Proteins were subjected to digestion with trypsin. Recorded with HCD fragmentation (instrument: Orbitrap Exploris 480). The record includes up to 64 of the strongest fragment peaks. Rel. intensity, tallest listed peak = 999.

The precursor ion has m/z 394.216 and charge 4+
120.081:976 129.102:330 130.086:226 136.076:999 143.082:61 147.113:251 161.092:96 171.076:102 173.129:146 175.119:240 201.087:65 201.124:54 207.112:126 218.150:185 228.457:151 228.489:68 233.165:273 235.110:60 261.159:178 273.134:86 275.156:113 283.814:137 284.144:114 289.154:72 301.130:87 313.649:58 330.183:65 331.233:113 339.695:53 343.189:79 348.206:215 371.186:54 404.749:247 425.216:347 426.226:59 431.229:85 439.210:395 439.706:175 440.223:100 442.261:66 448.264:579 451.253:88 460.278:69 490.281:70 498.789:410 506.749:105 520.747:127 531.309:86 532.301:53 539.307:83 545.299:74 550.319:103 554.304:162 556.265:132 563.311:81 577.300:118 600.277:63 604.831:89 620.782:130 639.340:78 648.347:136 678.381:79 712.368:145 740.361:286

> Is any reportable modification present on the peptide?
No modification to report.

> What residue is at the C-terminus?
It is arginine (R).

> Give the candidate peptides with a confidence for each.
LFSTETSLQVHRR 99%

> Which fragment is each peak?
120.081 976 imm. F
129.102 330 n/a
130.086 226 n/a
136.076 999 n/a
143.082 61 n/a
147.113 251 n/a
161.092 96 n/a
171.076 102 n/a
173.129 146 n/a
175.119 240 y1
201.087 65 n/a
201.124 54 n/a
207.112 126 n/a
218.150 185 n/a
228.457 151 n/a
228.489 68 n/a
233.165 273 a2
235.110 60 n/a
261.159 178 b2
273.134 86 n/a
275.156 113 n/a
283.814 137 n/a
284.144 114 n/a
289.154 72 n/a
301.130 87 n/a
313.649 58 n/a
330.183 65 b3-H2O
331.233 113 n/a
339.695 53 y5-NH3²⁺
343.189 79 n/a
348.206 215 y5²⁺
371.186 54 n/a
404.749 247 y6²⁺
425.216 347 n/a
426.226 59 n/a
431.229 85 b4-H2O
439.210 395 n/a
439.706 175 n/a
440.223 100 n/a
442.261 66 n/a
448.264 579 y7²⁺
451.253 88 y3-NH3
460.278 69 n/a
490.281 70 y8-NH3²⁺
498.789 410 y8²⁺
506.749 105 n/a
520.747 127 n/a
531.309 86 n/a
532.301 53 n/a
539.307 83 n/a
545.299 74 n/a
550.319 103 y4-NH3
554.304 162 y9-H2O²⁺
556.265 132 n/a
563.311 81 y9²⁺
577.300 118 n/a
600.277 63 n/a
604.831 89 y10-H2O²⁺
620.782 130 n/a
639.340 78 n/a
648.347 136 y11-H2O²⁺
678.381 79 y5-NH3
712.368 145 n/a
740.361 286 n/a

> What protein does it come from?
Zinc finger protein 574 (ZNF574, Q6ZN55), residues 746 to 758.